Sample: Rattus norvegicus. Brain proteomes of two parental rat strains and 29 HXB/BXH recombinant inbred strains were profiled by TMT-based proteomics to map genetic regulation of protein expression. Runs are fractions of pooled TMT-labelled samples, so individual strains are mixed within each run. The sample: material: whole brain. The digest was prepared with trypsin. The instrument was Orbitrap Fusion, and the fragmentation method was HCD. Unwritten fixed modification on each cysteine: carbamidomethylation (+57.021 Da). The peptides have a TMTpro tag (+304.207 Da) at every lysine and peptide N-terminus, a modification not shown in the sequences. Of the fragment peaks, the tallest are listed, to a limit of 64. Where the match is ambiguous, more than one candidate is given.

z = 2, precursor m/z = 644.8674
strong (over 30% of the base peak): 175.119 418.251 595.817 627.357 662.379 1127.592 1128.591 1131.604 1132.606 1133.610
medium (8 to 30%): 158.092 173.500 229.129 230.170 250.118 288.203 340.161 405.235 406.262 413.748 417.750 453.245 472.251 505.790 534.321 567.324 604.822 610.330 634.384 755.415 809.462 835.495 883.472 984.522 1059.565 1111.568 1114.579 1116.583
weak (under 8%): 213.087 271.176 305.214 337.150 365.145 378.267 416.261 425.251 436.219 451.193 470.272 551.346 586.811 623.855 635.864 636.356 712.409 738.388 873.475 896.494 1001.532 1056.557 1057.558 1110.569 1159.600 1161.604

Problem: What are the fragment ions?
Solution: 158.092 [y1-NH3], 175.119 [y1], 271.176 [y2-NH3], 288.203 [y2], 305.214 [cleaved tag], 340.161 [internal-QPGG], 378.267 [a1], 406.262 [b1], 416.261 [y3], 453.245 [internal-PGGQL], 534.321 [b2], 610.330 [y6-NH3], 627.357 [y6], 634.384 [a3], 635.864 [p-H2O^2], 636.356 [p-NH3^2], 662.379 [b3], 738.388 [y7-NH3], 755.415 [y7], 873.475 [b6], 883.472 [y8], 1001.532 [b7]

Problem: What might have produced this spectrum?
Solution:
* TQQPGGQLR (prob. 99%)

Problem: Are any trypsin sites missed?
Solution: No site was missed.

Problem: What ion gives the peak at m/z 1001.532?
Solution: m/z 1001.532 is identified as b7, representing the first 7 residues (TQQPGGQ), charge 1+.

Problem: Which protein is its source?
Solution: WAS/WASL-interacting protein family member 3 (Wipf3, Q9Z0G8), residues 403 to 411.

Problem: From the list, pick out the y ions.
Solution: y1, y2, y3, y6, y7 and y8.